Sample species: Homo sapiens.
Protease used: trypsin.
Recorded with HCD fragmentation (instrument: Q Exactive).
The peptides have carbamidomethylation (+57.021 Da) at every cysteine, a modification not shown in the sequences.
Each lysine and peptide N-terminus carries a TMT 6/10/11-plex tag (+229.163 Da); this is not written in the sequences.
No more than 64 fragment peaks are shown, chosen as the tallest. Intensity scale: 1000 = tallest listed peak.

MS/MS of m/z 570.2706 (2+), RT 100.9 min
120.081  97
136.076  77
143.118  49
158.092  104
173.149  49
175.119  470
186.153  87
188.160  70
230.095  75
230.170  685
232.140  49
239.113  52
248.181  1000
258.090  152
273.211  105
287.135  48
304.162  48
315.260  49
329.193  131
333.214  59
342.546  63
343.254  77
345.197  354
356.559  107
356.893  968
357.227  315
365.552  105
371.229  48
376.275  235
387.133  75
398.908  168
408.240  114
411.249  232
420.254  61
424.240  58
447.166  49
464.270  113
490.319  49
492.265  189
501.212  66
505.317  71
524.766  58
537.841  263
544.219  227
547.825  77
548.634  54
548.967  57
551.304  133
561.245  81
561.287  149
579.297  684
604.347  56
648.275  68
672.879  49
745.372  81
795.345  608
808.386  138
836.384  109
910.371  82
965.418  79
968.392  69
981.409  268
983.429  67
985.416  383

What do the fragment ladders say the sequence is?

The neutral mass of the precursor (m/z 570.2706, 2+) is 1138.527 Da.

y series read C-terminus first; origin at water plus a proton (19.018):
y1 175.119: +156.101 = R
y2 304.162: +129.043 = E
y4 561.245: +257.083 = a mass that would fit C(+57.02) + P, or E + Q
y5 648.275: +87.030 = S
y6 795.345: +147.070 = F
Delta mass, final y ion to intact peptide (MH+): 344.19 = D with the terminal +229.16

From the N-terminus, the b series, with one proton (1.007) as its origin:
b1 345.197: +344.190 = D with the terminal +229.16
b2 492.265: +147.068 = F
b3 579.297: +87.032 = S
b5 836.384: +257.087 = a mass that would fit C(+57.02) + P, or E + Q
b6 965.418: +129.034 = E
Gap between the last b ion and the whole peptide (MH+, less water): 156.11 = R

These steps get as far as DFS[257.087]ER, leaving the gaps open.

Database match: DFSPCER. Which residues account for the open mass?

257.087 Da is PC[+57.0215], whose residues add up to 257.083.
Calculated mass 1138.528 Da; observed 1138.527 Da.

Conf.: probable
Identified fragments:
120.08 → Imm-F
158.09 → y1-NH3
175.12 → y1
230.17 → intact tag
287.14 → y2-NH3
304.16 → y2
345.20 → b1
387.13 → PCE internal
447.17 → y3-NH3
464.27 → a2
492.27 → b2
544.22 → y4-NH3
551.30 → a3
561.25 → y4
561.29 → b3-H2O
579.30 → b3
648.28 → y5
795.35 → y6
808.39 → a5
836.38 → b5
965.42 → b6